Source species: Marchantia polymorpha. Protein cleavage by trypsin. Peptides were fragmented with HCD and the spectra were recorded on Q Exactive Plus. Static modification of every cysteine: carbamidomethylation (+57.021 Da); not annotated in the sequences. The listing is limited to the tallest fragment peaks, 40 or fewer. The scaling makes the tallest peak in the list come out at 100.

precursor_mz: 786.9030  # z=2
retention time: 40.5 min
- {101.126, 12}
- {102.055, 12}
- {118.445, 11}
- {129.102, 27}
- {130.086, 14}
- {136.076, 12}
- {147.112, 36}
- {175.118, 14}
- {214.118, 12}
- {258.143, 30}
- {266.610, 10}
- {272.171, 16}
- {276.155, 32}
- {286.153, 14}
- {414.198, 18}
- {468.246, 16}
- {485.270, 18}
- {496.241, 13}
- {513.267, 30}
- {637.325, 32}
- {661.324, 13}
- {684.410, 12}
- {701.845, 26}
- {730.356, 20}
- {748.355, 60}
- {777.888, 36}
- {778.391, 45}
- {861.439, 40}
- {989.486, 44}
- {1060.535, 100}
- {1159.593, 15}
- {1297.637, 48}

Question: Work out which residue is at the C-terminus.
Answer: K, that is, lysine.

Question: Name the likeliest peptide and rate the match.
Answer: LGENVAQLSNRDEK (secure)

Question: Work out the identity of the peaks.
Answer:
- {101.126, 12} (?)
- {102.055, 12} (immonium E)
- {118.445, 11} (?)
- {129.102, 27} (y(1)-H2O)
- {130.086, 14} (y(1)-NH3)
- {136.076, 12} (?)
- {147.112, 36} (y(1))
- {175.118, 14} (?)
- {214.118, 12} (internal NV)
- {258.143, 30} (y(2)-H2O)
- {266.610, 10} (?)
- {272.171, 16} (?)
- {276.155, 32} (y(2))
- {286.153, 14} (?)
- {414.198, 18} (b(4))
- {468.246, 16} (?)
- {485.270, 18} (a(5))
- {496.241, 13} (b(5)-NH3)
- {513.267, 30} (b(5))
- {637.325, 32} (y(11)^2)
- {661.324, 13} (y(5))
- {684.410, 12} (?)
- {701.845, 26} (y(12)^2)
- {730.356, 20} (y(13)^2)
- {748.355, 60} (y(6))
- {777.888, 36} (precursor-H2O^2)
- {778.391, 45} (precursor-NH3^2)
- {861.439, 40} (y(7))
- {989.486, 44} (y(8))
- {1060.535, 100} (y(9))
- {1159.593, 15} (y(10))
- {1297.637, 48} (b(12))

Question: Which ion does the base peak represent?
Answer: m/z 1060.535: y(9), the last 9 residues (AQLSNRDEK), charge 1+.

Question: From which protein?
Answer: Uncharacterized protein (AXG93_1913s1170, A0A176WKY0), residues 295 to 308 (not unique: other genes encoding it, 1).

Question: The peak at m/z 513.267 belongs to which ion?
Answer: The ion b(5) gives the peak at m/z 513.267; it corresponds to the first 5 residues (LGENV), charge 1+.